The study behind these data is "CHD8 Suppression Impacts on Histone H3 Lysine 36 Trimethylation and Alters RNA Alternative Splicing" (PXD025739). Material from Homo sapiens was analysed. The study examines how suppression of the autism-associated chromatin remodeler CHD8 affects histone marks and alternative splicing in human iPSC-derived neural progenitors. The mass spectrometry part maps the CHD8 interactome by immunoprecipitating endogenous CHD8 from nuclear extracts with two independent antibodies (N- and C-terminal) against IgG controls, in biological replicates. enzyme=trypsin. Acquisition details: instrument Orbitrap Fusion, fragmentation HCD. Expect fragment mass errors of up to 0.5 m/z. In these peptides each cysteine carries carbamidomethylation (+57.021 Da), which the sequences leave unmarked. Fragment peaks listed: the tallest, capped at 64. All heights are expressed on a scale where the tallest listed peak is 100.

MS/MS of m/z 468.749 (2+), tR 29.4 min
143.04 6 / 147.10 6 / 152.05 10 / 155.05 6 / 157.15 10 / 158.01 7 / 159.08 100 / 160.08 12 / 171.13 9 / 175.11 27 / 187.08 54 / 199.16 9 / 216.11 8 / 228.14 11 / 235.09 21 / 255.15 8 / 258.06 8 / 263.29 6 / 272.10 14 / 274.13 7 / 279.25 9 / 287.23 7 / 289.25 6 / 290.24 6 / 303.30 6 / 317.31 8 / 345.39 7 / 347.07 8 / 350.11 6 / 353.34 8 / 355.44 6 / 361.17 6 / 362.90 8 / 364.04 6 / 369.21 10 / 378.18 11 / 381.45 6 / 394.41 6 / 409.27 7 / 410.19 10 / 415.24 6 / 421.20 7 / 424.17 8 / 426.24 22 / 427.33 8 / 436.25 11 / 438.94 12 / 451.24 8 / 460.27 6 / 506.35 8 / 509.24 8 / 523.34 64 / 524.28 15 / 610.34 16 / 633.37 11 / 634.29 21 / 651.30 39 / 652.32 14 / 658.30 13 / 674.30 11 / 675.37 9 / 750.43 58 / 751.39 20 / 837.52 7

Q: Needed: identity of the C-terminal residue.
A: R (arginine).

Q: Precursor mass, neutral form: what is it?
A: The neutral mass is 935.483 Da, from (m/z − 1.00728) × 2.

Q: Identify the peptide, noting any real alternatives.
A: SAAPPSGPPR - 98%

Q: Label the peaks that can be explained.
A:
157.15  y(1)-H2O
159.08  b(2)
175.11  y(1)
255.15  y(2)-NH3
272.10  y(2)
369.21  y(3)
409.27  y(4)-NH3
424.17  b(5)
426.24  y(4)
427.33  y(4)+i
610.34  y(6)

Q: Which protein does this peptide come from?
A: Isoform 2 of Formin-like protein 3 (FMNL3, Q8IVF7-2), residues 962 to 971.